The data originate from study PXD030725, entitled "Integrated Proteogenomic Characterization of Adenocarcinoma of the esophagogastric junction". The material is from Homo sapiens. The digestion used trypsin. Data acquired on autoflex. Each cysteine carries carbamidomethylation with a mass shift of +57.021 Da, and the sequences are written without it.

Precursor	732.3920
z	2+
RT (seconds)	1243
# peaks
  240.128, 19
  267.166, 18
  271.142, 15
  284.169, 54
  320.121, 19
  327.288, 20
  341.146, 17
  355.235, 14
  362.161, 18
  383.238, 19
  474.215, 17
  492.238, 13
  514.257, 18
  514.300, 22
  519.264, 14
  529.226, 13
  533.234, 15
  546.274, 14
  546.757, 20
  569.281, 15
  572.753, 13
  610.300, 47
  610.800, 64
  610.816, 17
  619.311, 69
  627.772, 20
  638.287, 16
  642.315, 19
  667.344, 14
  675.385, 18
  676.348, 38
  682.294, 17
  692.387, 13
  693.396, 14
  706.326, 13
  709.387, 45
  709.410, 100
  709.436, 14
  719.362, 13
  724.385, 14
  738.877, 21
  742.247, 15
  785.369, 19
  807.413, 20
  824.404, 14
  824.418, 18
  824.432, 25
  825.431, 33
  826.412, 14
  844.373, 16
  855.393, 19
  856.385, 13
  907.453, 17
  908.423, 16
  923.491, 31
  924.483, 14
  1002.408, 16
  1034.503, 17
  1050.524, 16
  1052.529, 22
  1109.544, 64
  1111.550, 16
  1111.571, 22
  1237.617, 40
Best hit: IIQGEVDPTQVHK [secure, 99%]
Chemical formula: C64H106N18O21
Precursor error: -5.8 ppm
Peptide ends: one end was not made by the enzyme
Order not fixed by the main ion series: P8-Q10, H12-K13
Peak labels:
y2 284.169
y3 383.238
y6 709.410
y7 824.432
y8 923.491
y9 1052.529
y10 1109.544
y11 1237.617
y11++ 619.311
b3 355.235
y7-NH3 807.413
y10-H2O++ 546.274
y11-H2O++ 610.300
y11-NH3++ 610.800
y12-NH3++ 667.344